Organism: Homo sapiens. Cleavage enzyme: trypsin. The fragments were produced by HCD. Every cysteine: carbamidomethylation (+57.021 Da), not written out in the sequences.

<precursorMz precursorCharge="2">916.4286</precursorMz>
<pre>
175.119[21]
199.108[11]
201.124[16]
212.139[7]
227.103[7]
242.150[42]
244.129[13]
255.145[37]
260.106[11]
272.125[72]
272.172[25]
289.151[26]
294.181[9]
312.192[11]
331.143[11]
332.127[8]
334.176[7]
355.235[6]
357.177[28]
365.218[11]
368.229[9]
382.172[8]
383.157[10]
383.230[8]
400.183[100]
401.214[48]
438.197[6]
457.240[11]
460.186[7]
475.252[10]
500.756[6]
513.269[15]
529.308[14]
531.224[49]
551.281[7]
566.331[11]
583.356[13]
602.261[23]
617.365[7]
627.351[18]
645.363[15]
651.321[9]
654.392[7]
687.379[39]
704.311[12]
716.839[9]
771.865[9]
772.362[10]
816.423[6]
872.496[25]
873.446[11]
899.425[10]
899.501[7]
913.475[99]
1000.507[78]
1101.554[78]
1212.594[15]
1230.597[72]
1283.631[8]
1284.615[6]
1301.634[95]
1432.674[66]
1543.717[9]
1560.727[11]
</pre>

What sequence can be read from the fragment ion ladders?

For the precursor at m/z 916.4286 in charge state 2+, the neutral mass is 1830.843 Da.

y ions in order from the C-terminus, measured from water plus a proton (19.018):
y1 175.119: +156.101 = R
y3 401.214: +226.095 = tentatively E + P, order unknown
y4 529.308: +128.094 = K
y6 687.379: +158.071 = tentatively A + S, or G + T, order unknown
y7 816.423: +129.044 = E
y8 913.475: +97.052 = P
y9 1000.507: +87.032 = S
y10 1101.554: +101.047 = T
y11 1230.597: +129.043 = E
y12 1301.634: +71.037 = A
y13 1432.674: +131.040 = M
y14 1560.727: +128.053 = Q
MH+ - last y ion: 271.12 = tentatively D + R, order unknown

b series from the N-terminal end, starting value H+ (1.007):
b2 272.125: +271.118 = tentatively D + R, order unknown
b3 400.183: +128.058 = Q
b4 531.224: +131.041 = M
b5 602.261: +71.037 = A

What the steps support is [gap 271.118]QMAETSPE[gap 158.071]K[gap 226.095]R; they leave the rest open.

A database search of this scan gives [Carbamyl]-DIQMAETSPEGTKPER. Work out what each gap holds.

271.118 Da is [Carbamyl]-DI, whose residues add up to 271.117.
158.071 Da is GT, whose residues add up to 158.069.
226.095 Da is PE, whose residues add up to 226.095.
The peptide's calculated mass is 1830.842 Da.

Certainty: 0.99
Matched peaks:
b3+	400.183
y8+	913.475
y12+	1301.634
y10+	1101.554
y9+	1000.507
y11+	1230.597
b2+	272.125
y13+	1432.674
b4+	531.224
y3+	401.214
internal-IQ	242.150
y6+	687.379
b5+	602.261
y1+	175.119
y11-H2O+	1212.594
internal-PEGTK	513.269
y4+	529.308
a2+	244.129
y8++	457.240
internal-QM	260.106
y14+	1560.727
internal-QMA	331.143
internal-PE-CO	199.108
b3-NH3+	383.157
y14-NH3++	772.362
y14-H2O++	771.865
y12++	651.321
y13++	716.839
y14-NH3+	1543.717
internal-MAE	332.127
y12-H2O+	1283.631
b3-H2O+	382.172
internal-QMAE	460.186
internal-PE	227.103
y10++	551.281
y9++	500.756
y7+	816.423
y12-NH3+	1284.615